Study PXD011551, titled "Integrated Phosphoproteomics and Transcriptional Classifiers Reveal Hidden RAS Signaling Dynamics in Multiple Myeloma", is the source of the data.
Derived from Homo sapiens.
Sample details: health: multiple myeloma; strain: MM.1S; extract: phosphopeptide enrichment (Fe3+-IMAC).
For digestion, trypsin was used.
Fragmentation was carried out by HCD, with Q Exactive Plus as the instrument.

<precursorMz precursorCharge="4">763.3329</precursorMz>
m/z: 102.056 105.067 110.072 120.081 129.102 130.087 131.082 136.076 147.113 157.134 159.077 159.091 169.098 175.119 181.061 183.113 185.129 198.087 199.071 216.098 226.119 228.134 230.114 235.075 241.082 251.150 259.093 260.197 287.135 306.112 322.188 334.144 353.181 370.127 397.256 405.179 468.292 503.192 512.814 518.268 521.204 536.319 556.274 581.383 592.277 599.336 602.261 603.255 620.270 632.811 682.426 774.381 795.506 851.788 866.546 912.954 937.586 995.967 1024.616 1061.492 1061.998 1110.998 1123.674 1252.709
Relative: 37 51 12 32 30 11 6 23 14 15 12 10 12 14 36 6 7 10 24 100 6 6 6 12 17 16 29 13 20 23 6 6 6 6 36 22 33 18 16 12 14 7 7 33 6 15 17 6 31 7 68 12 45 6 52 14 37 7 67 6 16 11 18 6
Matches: {"SQASM[+15.9949]VINS[+79.9663]DT[+79.9663]DDEEEVSAALTLAHLK": "98%"}
Elemental formula: C119H198N32O55P2S
Calculated monoisotopic mass: 3049.2876 Da
Mass error: +4.9 ppm
Matched intensity: 73%
Source protein: Mediator of DNA damage checkpoint protein 1 (MDC1, Q14676)
Organism: Homo sapiens
Order not shown by the fragments: S1-Q2, S4-M5, I7-V17
Peak identities:
y1 +K 147.113
y2 +L 260.197
y3 +H 397.256
y4 +A 468.292
y5 +L 581.383
y6 +T 682.426
y7 +L 795.506
y8 +A 866.546
y9 +A 937.586
y10 +S 1024.616
y10²⁺ 512.814
b2 +SQ 216.098
b3 +A 287.135
b5 +SM[+15.9949] 521.204
b6 +V 620.270
y1-H2O 129.102
y1-NH3 130.087
b2-H2O 198.087
b2-NH3 199.071
b5-H2O 503.192
b6-CH4SO 556.274
b6-H2O 602.261
a6 592.277
int(AS-CO) 131.082
int(AL-CO) 157.134
int(AS) 159.077
int(AL) 185.129
int(IN) 228.134
int(SAA) 230.114
int(SM[+15.9949]) 235.075
int(EE-H2O) 241.082
int(HL) 251.150
int(EE) 259.093
int(ASM[+15.9949]) 306.112
int(LAH) 322.188
int(SM[+15.9949]V) 334.144
int(ASM[+15.9949]V) 405.179
Imm-E 102.056
Imm-H 110.072